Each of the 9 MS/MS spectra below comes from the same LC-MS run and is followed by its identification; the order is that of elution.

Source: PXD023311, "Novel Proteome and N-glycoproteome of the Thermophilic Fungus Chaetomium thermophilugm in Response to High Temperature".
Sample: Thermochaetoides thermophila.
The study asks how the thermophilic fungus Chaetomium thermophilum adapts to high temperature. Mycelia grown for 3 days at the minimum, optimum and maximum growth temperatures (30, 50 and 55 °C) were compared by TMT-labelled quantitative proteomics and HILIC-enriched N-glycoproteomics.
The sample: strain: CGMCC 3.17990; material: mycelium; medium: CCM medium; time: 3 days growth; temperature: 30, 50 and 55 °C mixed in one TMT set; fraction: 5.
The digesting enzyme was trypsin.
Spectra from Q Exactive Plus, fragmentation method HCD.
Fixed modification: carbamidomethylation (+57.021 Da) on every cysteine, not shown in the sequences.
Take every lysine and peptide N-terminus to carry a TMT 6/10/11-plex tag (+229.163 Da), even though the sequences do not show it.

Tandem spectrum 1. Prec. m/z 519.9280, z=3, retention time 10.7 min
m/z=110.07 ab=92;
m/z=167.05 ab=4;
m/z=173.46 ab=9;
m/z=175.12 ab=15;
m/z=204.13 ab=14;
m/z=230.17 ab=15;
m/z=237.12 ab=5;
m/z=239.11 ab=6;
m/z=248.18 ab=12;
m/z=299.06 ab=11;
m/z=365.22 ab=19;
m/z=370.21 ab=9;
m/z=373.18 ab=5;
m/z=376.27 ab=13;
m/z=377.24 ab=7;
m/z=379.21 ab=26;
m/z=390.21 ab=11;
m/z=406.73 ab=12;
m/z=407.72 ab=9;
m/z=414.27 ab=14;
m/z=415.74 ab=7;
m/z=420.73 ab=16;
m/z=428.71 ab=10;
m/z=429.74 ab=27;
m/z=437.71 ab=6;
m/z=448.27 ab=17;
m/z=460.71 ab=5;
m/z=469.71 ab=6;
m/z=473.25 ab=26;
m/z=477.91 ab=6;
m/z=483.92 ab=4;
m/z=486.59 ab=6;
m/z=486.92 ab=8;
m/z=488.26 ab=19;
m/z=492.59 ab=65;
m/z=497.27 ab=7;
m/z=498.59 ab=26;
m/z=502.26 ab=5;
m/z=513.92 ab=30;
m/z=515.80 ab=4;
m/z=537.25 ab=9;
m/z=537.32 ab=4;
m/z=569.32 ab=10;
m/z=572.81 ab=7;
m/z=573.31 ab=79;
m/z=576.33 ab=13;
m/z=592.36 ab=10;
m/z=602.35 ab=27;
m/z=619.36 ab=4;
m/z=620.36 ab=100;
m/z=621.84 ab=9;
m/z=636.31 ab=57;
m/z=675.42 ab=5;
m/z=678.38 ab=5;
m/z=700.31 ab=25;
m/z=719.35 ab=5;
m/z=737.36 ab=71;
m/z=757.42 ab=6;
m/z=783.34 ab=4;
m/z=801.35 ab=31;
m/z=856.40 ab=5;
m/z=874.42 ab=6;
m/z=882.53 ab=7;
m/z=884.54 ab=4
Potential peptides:
  FAATHTYM[+15.9949]SQR (prob. 0.99)
Mods: oxidation on M8; Formula: C65[13C]4H105N18[15N]O20S; Calculated mass: 1556.7609 Da; Bond coverage: 8 of 10; Species: Chaetomium thermophilum; Precursor neutral mass: 1556.762 Da; Order not fixed by the main ion series: A3-T4, S9-Q10
Ions assigned:
b(4)	620.36
immonium H	110.07
y(6)-CH4SO	737.36
y(5)-CH4SO	636.31
y(6)	801.35
prec-H2O^3	513.92
b(4)-H2O	602.35
b(6)^2	429.74
y(4)-CH4SO	473.25
prec-CH4SO^3	498.59
b(5)^2	379.21
y(5)	700.31
b(2)	448.27
b(6)-H2O^2	420.73
y(1)	175.12
tag ion	230.17
y(3)	390.21
a(4)	592.36
y(4)	537.25
b(5)-H2O^2	370.21
b(1)	377.24
int(TH)	239.11
b(5)	757.42
y(7)-CH4SO	874.42
y(7)^2	469.71
y(7)-CH4SO^2	437.71
b(7)-H2O^2	502.26
y(7)-H2O^2	460.71
y(3)-NH3	373.18
y(6)-H2O	783.34

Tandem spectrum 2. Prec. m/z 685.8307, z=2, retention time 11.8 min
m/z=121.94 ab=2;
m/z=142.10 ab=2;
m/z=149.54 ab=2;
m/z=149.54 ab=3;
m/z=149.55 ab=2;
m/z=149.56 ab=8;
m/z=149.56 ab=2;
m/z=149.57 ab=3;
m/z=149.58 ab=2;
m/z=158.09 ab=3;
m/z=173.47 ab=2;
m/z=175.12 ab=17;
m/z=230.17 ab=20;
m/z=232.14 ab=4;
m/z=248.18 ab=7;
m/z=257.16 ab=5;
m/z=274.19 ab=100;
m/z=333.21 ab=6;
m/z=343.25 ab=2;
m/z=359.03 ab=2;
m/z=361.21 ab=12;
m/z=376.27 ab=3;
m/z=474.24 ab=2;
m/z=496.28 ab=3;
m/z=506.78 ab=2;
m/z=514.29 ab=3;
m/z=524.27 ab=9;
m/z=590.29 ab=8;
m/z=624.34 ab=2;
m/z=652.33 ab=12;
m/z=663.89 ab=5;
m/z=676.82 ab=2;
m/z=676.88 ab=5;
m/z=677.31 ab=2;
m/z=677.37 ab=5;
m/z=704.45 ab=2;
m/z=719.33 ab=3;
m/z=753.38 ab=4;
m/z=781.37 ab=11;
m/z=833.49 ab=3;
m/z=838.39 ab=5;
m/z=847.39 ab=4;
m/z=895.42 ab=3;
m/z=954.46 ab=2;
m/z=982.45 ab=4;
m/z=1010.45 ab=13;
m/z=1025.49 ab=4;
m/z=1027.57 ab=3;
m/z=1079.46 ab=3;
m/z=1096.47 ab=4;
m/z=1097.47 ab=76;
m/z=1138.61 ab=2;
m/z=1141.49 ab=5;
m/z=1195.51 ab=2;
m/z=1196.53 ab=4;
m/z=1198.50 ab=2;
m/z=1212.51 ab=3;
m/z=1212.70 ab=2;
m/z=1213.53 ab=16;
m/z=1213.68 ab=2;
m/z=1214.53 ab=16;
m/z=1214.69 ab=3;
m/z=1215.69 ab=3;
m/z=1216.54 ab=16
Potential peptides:
  MYQEGGSDVR (prob. 0.99)
Mods: only the fixed ones; Formula: C54[13C]4H92N15[15N]O20S; Calculated mass: 1369.6499 Da; Bond coverage: 9 of 9; Species: Chaetomium thermophilum; Precursor neutral mass: 1369.647 Da; Order not fixed by the main ion series: none
Ions assigned:
y(2)	274.19
b(8)	1097.47
tag ion	230.17
y(1)	175.12
y(9)	1010.45
b(1)	361.21
b(3)	652.33
b(4)	781.37
b(2)	524.27
y(6)	590.29
a(1)	333.21
y(2)-NH3	257.16
b(5)	838.39
y(8)	847.39
a(4)	753.38
b(7)	982.45
y(1)-NH3	158.09
b(6)	895.42
b(8)-H2O	1079.46
y(7)	719.33
a(2)	496.28
a(3)	624.34
prec-H2O^2	676.82

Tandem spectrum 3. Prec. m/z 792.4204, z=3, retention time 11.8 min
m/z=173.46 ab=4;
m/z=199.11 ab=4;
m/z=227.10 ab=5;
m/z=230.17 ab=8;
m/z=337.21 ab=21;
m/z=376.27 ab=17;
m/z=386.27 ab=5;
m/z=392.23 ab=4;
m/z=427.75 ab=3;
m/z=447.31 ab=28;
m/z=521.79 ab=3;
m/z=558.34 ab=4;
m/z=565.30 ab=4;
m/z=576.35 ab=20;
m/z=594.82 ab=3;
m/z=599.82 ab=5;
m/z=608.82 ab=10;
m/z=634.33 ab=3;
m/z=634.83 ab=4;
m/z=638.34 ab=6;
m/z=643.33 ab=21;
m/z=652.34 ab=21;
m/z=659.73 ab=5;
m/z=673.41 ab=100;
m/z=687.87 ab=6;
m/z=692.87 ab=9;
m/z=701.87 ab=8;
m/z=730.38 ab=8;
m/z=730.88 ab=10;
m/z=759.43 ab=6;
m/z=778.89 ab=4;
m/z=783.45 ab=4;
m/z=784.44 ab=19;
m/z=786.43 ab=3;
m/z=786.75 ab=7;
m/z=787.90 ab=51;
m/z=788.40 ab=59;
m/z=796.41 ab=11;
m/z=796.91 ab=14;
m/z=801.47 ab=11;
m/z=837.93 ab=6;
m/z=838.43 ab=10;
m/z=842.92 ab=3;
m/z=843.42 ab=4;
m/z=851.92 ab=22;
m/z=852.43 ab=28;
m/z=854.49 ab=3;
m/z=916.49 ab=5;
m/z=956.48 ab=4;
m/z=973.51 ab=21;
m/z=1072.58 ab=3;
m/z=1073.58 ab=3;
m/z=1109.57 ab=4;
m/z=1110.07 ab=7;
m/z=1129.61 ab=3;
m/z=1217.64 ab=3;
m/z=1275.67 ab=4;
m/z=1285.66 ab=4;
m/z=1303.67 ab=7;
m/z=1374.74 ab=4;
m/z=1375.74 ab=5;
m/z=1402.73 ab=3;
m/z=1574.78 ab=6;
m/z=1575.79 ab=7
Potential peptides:
  RPLEETSSSSVGDQPEAK (prob. 0.99)
Mods: only the fixed ones; Formula: C94[13C]8H169N25[15N]2O37; Calculated mass: 2374.2382 Da; Bond coverage: 13 of 17; Species: Chaetomium thermophilum; Precursor neutral mass: 2374.239 Da; Order not fixed by the main ion series: P2-E5, T6-S7
Ions assigned:
y(4)	673.41
b(13)^2 M+1	788.40
b(13)^2	787.90
b(14)^2 M+1	852.43
y(2)	447.31
b(14)^2	851.92
b(10)^2	652.34
y(4)^2	337.21
b(10)-H2O^2	643.33
y(7)	973.51
y(3)	576.35
y(5)-NH3	784.44
y(1)	376.27
y(5)	801.47
b(9)^2	608.82
b(12)^2 M+1	730.88
b(11)-H2O^2	692.87
b(11)^2	701.87
b(12)^2	730.38
tag ion	230.17
prec-NH3^3	786.75
b(10)	1303.67
b(13) M+1	1575.79
b(13)	1574.78
y(6)	916.49
b(1)	386.27
a(11) M+1	1375.74
b(9)-H2O^2	599.82
int(PE)	227.10
b(8)^2	565.30
a(11)	1374.74
b(13)-H2O^2	778.89
y(7)-NH3	956.48
y(5)-H2O^2	392.23
b(14)-H2O^2 M+1	843.42
b(10)-H2O	1285.66
a(10)	1275.67
y(3)-H2O	558.34
int(PE-CO)	199.11
y(5)-H2O	783.45
b(5)	854.49
b(14)-H2O^2	842.92
b(5)^2	427.75
b(11)	1402.73
b(7)^2	521.79
y(8) M+1	1073.58
b(8)	1129.61
y(8)	1072.58

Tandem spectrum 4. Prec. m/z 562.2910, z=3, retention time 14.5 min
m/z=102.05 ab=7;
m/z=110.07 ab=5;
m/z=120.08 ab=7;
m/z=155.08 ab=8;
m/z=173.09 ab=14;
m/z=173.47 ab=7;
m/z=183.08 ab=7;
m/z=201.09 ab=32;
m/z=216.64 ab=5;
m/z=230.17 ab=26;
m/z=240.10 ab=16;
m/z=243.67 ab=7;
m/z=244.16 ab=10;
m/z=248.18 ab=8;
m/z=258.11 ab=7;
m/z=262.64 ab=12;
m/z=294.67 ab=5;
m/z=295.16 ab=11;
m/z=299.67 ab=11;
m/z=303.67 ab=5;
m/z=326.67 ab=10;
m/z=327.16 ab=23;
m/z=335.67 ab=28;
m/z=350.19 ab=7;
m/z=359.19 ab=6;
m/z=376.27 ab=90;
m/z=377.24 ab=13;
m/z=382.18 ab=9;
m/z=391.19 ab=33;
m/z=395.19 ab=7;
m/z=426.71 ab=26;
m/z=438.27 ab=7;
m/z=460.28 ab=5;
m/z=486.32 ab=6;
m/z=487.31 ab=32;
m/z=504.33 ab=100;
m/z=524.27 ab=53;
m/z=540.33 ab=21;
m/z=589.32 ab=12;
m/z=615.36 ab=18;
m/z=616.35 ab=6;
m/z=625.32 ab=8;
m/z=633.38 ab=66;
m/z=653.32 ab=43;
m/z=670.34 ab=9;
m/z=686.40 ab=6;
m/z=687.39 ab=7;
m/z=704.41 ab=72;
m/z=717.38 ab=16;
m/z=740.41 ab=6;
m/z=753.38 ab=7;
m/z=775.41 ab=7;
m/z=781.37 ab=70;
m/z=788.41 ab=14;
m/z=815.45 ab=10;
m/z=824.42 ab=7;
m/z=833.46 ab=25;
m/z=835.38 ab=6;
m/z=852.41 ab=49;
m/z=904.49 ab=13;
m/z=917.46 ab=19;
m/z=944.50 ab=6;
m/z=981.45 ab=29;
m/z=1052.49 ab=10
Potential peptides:
  FM[+15.9949]EQAEAEQK (prob. 0.99)
Mods: oxidation on M2; Formula: C67[13C]8H119N15[15N]2O24S; Calculated mass: 1683.8544 Da; Bond coverage: 9 of 9; Species: Chaetomium thermophilum; Precursor neutral mass: 1683.851 Da; Order not fixed by the main ion series: none
Ions assigned:
y(2)	504.33
y(1)	376.27
y(4)	704.41
b(4)	781.37
y(3)	633.38
b(2)	524.27
b(5)	852.41
b(3)	653.32
y(2)-NH3	487.31
int(AE)	201.09
b(6)	981.45
tag ion	230.17
y(5)	833.46
b(6)-CH4SO	917.46
y(3)-H2O	615.36
int(EQ-H2O)	240.10
b(4)-CH4SO	717.38
int(AE-CO)	173.09
b(5)-CH4SO	788.41
b(1)	377.24
y(6)	904.49
b(3)-CH4SO	589.32
b(7)	1052.49
y(2)-NH3^2	244.16
y(5)-H2O	815.45
a(3)	625.32
a(5)	824.42
immonium E	102.05
a(4)	753.38
y(4)-NH3	687.39
int(EQ)	258.11
immonium F	120.08
int(AE-H2O)	183.08
y(2)-H2O	486.32
b(5)-NH3	835.38
y(3)-NH3	616.35
y(4)-H2O	686.40
b(2)-CH4SO	460.28

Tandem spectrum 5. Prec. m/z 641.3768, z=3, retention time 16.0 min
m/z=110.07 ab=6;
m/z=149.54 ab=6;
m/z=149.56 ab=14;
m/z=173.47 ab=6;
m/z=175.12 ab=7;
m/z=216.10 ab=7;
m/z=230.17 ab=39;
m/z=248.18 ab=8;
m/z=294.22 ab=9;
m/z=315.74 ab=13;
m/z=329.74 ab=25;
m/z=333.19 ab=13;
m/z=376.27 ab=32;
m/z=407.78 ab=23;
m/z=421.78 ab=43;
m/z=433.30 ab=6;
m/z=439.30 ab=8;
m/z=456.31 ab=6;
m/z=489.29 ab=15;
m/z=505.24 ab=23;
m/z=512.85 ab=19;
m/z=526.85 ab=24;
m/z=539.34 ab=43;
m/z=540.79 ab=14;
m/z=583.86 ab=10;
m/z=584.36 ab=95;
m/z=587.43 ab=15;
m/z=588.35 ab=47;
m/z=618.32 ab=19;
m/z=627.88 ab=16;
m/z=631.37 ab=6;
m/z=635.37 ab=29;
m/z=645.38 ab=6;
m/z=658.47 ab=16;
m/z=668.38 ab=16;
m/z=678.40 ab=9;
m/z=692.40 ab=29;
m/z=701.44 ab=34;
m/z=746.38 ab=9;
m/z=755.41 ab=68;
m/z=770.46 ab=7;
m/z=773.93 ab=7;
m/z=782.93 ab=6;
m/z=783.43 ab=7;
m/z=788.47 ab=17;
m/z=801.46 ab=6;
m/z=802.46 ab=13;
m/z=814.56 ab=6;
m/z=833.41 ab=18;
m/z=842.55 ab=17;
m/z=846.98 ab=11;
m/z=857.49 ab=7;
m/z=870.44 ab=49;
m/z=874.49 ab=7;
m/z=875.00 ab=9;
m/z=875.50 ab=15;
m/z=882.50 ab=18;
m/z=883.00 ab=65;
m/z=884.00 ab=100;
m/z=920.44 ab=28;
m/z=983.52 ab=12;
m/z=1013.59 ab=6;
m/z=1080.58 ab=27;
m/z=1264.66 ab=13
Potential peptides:
  KAPSPLDSEYK (prob. 0.99)
Mods: only the fixed ones; Formula: C79[13C]12H147N16[15N]3O25; Calculated mass: 1921.1129 Da; Bond coverage: 9 of 10; Species: Chaetomium thermophilum; Precursor neutral mass: 1921.109 Da; Order not fixed by the main ion series: P3-S4
Ions assigned:
b(7)^2	584.36
y(4)	755.41
y(5)	870.44
y(2)	539.34
b(4)^2	421.78
tag ion	230.17
y(1)	376.27
b(9)^2	692.40
prec-H2O^3	635.37
y(7)	1080.58
b(2)^2	329.74
b(6)^2	526.85
b(4)	842.55
b(2)	658.47
y(3)	668.38
b(8)^2	627.88
b(1)	587.43
y(7)^2	540.79
y(9)	1264.66
y(6)	983.52
b(1)^2	294.22
b(10)^2	773.93
a(4)	814.56
Probably co-isolated: TASVLSSQSSQLGDASR (3+), giving y(1) 175.12, y(3) 333.19, b(3) 489.29, y(5) 505.24, b(4) 588.35, y(6) 618.32, b(5) 701.44, y(7) 746.38, b(6) 788.47, y(8) 833.41, b(7) 875.50, y(9) 920.44

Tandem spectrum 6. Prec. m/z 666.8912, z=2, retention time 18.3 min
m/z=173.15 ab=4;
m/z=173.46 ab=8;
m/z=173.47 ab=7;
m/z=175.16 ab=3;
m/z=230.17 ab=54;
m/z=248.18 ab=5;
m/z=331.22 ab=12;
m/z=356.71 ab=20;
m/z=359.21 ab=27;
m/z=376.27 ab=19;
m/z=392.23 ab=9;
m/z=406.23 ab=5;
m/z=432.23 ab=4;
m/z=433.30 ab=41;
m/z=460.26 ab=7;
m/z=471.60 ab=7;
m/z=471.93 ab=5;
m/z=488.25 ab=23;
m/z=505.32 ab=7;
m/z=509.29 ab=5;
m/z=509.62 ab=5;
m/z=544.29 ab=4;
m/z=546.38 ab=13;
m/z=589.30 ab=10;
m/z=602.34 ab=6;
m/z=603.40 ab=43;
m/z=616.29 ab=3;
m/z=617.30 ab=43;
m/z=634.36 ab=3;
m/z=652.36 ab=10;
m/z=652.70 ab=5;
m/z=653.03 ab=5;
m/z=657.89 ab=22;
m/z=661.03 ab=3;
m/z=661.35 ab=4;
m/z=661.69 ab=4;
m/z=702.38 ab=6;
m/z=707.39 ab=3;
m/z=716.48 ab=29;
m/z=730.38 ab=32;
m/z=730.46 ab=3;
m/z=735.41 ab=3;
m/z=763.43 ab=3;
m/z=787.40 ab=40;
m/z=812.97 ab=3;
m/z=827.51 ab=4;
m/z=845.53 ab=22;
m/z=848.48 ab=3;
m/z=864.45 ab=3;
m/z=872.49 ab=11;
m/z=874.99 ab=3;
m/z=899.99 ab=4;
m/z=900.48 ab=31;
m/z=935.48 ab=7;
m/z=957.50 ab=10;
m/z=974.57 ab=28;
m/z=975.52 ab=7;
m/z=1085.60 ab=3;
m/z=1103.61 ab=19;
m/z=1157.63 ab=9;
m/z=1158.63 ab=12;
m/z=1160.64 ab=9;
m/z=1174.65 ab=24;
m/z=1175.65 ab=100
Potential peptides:
  EEELGIGK (prob. 0.99)
Mods: only the fixed ones; Formula: C53[13C]8H103N11[15N]2O19; Calculated mass: 1331.7702 Da; Bond coverage: 7 of 7; Species: Chaetomium thermophilum; Precursor neutral mass: 1331.768 Da; Order not fixed by the main ion series: none
Ions assigned:
tag ion	230.17
b(3)	617.30
y(4)	603.40
y(2)	433.30
b(5)	787.40
b(4)	730.38
b(6)	900.48
y(5)	716.48
y(7)	974.57
b(1)	359.21
b(2)	488.25
y(6)	845.53
prec-H2O^2	657.89
y(1)	376.27
y(3)	546.38
a(1)	331.22
a(6)	872.49
a(3)	589.30
b(7)	957.50
a(2)	460.26
a(4)	702.38
y(6)-H2O	827.51

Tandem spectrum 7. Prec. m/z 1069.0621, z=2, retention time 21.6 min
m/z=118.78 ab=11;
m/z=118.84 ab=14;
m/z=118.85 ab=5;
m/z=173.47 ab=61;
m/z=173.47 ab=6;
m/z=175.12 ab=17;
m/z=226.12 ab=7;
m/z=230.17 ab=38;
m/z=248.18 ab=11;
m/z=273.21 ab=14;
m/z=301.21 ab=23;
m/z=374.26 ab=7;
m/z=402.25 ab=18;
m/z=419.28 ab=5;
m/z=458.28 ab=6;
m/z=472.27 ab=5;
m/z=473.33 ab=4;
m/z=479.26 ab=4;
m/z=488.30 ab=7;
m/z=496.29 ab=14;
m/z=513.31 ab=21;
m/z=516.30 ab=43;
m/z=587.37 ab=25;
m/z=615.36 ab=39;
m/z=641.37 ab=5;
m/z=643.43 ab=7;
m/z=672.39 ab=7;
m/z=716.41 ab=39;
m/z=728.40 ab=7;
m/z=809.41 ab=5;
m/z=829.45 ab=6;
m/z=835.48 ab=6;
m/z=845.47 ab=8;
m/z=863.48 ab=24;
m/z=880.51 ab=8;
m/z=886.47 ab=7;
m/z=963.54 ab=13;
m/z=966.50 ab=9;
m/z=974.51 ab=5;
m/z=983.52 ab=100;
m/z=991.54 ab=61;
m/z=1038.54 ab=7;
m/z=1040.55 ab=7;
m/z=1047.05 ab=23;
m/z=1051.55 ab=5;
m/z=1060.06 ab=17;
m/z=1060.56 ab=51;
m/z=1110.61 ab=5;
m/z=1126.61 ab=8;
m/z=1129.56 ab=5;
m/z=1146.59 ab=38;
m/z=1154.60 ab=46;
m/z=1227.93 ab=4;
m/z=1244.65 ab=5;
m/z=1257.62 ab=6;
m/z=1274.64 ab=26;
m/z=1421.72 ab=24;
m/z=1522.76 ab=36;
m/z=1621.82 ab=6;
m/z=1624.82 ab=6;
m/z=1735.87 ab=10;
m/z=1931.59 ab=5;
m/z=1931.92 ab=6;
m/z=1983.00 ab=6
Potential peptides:
  ATNVTFQYPGTSQPQLR (prob. 0.99)
Mods: only the fixed ones; Formula: C92[13C]4H150N25[15N]O29; Calculated mass: 2136.1167 Da; Bond coverage: 14 of 16; Species: Chaetomium thermophilum; Precursor neutral mass: 2136.110 Da; Order not fixed by the main ion series: P14-L16
Ions assigned:
y(9)	983.52
b(7)	991.54
prec-NH3^2	1060.56
b(8)	1154.60
b(3)	516.30
b(4)	615.36
b(5)	716.41
y(10)	1146.59
tag ion	230.17
y(13)	1522.76
y(11)	1274.64
a(4)	587.37
y(12)	1421.72
b(6)	863.48
b(1)	301.21
y(4)	513.31
b(2)	402.25
prec-H2O^2	1060.06
y(1)	175.12
y(4)-NH3	496.29
a(1)	273.21
a(7)	963.54
y(15)	1735.87
y(9)-NH3	966.50
b(6)-H2O	845.47
a(8)	1126.61
int(QP)	226.12
a(2)	374.26
y(8)	886.47
a(3)	488.30
y(6)	728.40
a(6)	835.48
y(14)	1621.82
y(11)-NH3	1257.62
b(13)	1624.82
y(7)	829.45
y(5)	641.37
b(7)-NH3	974.51
y(10)-NH3	1129.56

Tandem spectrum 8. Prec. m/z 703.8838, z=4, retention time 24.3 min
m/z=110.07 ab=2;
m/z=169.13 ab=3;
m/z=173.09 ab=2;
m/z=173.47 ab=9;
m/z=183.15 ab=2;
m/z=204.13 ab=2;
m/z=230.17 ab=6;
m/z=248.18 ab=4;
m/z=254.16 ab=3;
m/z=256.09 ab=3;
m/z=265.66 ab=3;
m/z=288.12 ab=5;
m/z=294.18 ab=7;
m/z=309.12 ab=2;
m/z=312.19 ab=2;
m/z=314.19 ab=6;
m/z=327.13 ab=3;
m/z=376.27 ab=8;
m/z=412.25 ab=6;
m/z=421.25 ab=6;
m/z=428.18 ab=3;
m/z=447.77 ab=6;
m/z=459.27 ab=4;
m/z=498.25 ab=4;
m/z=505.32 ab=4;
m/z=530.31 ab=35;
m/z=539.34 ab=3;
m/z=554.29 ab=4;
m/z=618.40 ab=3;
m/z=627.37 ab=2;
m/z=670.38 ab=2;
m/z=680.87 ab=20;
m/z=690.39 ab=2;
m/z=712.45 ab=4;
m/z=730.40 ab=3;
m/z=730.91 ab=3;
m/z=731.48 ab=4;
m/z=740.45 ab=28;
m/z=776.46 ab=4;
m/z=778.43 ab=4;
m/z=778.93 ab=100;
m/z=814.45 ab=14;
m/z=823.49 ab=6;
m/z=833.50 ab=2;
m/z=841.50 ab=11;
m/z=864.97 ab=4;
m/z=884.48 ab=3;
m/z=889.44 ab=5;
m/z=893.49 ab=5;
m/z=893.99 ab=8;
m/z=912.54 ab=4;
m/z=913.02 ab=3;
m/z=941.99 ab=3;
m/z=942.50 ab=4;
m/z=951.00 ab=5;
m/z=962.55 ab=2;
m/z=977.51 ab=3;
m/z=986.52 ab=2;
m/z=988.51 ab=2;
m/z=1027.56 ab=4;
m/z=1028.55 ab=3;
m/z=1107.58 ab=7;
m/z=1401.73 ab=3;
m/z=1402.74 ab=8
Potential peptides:
  QTAPITADGTAPVPRPPGWMYK (prob. 0.99)
Mods: only the fixed ones; Formula: C123[13C]8H204N30[15N]2O34S; Calculated mass: 2811.5148 Da; Bond coverage: 16 of 21; Species: Chaetomium thermophilum; Precursor neutral mass: 2811.506 Da; Order not fixed by the main ion series: Q1-T2, P14-R15, P16-W19
Ions assigned:
y(11)^2	778.93
b(3)	530.31
b(5)	740.45
y(9)^2	680.87
y(12)^2	814.45
b(6)	841.50
y(14)^2 M+1	893.99
y(1)	376.27
y(7)	1107.58
int(PVP)	294.18
tag ion	230.17
b(6)-H2O	823.49
y(14)^2	893.49
y(15)^2	951.00
int(TAD)	288.12
b(2)	459.27
b(7)	912.54
y(13)^2	864.97
b(8)	1027.56
y(15)-NH3^2	942.50
y(7)^2	554.29
int(PITAD)	498.25
a(5)	712.45
y(10)^2 M+1	730.91
y(14)-H2O^2	884.48
int(PR)	254.16
y(2)	539.34
y(10)^2	730.40
y(15)-H2O^2	941.99
y(16)-H2O^2	977.51
b(4)	627.37
int(TA)	173.09
y(3)	670.38
y(16)^2	986.52
int(PIT)	312.19

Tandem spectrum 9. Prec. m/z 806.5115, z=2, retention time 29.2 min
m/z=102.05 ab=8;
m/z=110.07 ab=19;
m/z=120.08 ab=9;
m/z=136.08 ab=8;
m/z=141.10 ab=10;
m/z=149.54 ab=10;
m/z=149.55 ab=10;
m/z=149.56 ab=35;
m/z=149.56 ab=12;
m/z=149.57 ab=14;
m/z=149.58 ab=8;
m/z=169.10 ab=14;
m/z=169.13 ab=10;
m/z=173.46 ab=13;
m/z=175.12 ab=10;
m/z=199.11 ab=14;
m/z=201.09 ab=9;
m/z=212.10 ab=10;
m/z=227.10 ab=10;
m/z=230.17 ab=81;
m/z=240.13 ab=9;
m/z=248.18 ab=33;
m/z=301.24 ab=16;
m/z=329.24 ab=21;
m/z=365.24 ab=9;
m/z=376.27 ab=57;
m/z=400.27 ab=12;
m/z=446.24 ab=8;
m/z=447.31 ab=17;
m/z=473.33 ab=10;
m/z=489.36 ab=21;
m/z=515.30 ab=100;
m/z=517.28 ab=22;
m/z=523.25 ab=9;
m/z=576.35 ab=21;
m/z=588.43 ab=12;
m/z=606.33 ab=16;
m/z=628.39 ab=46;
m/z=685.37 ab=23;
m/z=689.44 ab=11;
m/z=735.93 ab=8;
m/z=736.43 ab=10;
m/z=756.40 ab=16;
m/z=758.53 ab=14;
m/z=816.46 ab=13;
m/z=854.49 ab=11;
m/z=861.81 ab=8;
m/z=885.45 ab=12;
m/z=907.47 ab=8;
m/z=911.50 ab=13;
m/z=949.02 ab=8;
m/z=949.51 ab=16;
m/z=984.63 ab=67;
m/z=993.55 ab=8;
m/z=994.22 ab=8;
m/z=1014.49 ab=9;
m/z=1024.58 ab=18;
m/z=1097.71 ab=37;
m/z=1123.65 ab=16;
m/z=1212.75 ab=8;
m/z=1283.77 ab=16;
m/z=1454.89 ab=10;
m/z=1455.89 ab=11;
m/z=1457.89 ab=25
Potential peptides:
  VADLPEGLVIK (prob. 0.90)
Mods: only the fixed ones; Formula: C69[13C]8H132N14[15N]2O20; Calculated mass: 1611.0013 Da; Bond coverage: 9 of 10; Species: Chaetomium thermophilum; Precursor neutral mass: 1611.008 Da; Order not fixed by the main ion series: P5-E6
Ions assigned:
b(3)	515.30
tag ion	230.17
y(7)	984.63
y(1)	376.27
b(4)	628.39
y(8)	1097.71
y(2)	489.36
b(1)	329.24
b(8)	1024.58
y(10)	1283.77
b(9)	1123.65
a(1)	301.24
y(5)	758.53
int(PE-CO)	199.11
b(7)	911.50
b(2)	400.27
y(3)	588.43
b(6)	854.49
int(PE)	227.10
immonium E	102.05